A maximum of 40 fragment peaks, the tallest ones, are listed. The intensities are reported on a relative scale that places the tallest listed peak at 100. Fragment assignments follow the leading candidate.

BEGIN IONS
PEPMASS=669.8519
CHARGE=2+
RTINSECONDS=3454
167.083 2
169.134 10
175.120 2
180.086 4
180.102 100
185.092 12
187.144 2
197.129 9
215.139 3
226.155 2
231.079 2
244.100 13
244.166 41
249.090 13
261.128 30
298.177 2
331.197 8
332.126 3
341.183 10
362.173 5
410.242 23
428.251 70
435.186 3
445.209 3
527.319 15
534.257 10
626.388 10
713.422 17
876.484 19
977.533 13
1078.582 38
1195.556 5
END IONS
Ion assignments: {"y2": 244.166, "y3": 331.197, "y4": 428.251, "y5": 527.319, "y6": 626.388, "y7": 713.422, "y8": 876.484, "y9": 977.533, "y10": 1078.582, "b2": 261.128, "b3": 362.173, "y2-18": 226.155, "y4-18": 410.242, "b2-64": 197.129, "b3-64": 298.177, "b4-18": 445.209, "internal-PS-18": 167.083, "internal-PS": 185.092, "internal-M(ox)T-18": 231.079, "internal-M(ox)T": 249.090}
Match: IM(ox)TTYSVVPSPK (confidence 0.99)
Mass error: -0.6 ppm; Stretches of unproven order: I1-M2, P11-K12

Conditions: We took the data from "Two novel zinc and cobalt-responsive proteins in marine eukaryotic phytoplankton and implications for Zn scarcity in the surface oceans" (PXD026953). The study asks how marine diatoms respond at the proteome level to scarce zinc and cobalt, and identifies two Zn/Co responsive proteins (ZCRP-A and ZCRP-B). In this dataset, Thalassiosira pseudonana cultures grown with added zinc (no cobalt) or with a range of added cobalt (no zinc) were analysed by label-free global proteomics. Sample details: organism: Thalassiosira pseudonana; strain: CCMP1335; material: whole cells; treatment: cobalt added (no zinc); time: log phase; medium: EDTA-buffered trace metal seawater medium. Digest: trypsin. Spectra were acquired on Q Exactive.